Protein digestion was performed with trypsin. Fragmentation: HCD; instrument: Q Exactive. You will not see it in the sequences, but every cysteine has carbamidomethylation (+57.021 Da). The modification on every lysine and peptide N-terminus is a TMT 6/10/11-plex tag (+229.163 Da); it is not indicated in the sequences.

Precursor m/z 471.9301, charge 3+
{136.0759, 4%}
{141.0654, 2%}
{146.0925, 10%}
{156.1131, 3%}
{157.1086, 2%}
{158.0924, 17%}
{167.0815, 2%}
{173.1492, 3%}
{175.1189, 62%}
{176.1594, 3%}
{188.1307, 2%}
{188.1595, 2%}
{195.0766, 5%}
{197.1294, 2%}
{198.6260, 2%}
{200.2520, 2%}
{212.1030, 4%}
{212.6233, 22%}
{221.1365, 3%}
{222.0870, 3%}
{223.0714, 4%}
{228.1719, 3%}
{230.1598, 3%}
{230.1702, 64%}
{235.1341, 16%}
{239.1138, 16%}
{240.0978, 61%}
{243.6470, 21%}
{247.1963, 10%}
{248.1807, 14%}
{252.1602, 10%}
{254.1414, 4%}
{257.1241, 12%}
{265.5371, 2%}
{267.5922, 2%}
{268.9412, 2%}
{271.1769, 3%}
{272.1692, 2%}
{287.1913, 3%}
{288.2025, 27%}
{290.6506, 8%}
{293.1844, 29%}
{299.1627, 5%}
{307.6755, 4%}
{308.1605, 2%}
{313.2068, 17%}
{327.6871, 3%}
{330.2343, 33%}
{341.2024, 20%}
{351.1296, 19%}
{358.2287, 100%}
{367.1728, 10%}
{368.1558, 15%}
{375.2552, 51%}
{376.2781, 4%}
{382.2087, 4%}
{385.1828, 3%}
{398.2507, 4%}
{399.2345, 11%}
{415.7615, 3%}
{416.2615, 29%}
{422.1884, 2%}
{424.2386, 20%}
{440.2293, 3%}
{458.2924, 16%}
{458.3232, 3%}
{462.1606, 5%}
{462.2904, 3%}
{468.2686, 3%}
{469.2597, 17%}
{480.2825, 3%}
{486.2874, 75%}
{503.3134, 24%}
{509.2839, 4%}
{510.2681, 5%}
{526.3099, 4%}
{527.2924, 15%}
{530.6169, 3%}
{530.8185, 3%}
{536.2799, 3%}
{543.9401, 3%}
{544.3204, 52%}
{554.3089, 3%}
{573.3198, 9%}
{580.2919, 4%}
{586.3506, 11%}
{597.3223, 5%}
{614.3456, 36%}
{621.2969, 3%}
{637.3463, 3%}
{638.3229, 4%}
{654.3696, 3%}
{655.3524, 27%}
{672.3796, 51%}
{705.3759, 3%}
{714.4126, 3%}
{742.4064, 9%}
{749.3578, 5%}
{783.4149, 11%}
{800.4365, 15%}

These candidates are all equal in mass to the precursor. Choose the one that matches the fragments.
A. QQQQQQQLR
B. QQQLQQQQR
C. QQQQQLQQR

A, peptide QQQQQQQLR. The number of matched b and y ions is 10 for A, 5 for B and 8 for C.

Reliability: firm
What each peak is: [(157.1086, "y1-H2O"), (158.0924, "y1-NH3"), (175.1189, "y1"), (230.1702, "cleaved tag"), (257.1241, "QQ internal"), (271.1769, "y2-NH3"), (288.2025, "y2"), (330.2343, "a1"), (358.2287, "b1"), (385.1828, "QQQ internal"), (398.2507, "y3-H2O"), (399.2345, "y3-NH3"), (416.2615, "y3"), (458.2924, "a2"), (469.2597, "b2-NH3"), (486.2874, "b2"), (526.3099, "y4-H2O"), (527.2924, "y4-NH3"), (544.3204, "y4"), (586.3506, "a3"), (597.3223, "b3-NH3"), (614.3456, "b3"), (655.3524, "y5-NH3"), (672.3796, "y5"), (714.4126, "a4"), (742.4064, "b4"), (783.4149, "y6-NH3"), (800.4365, "y6")]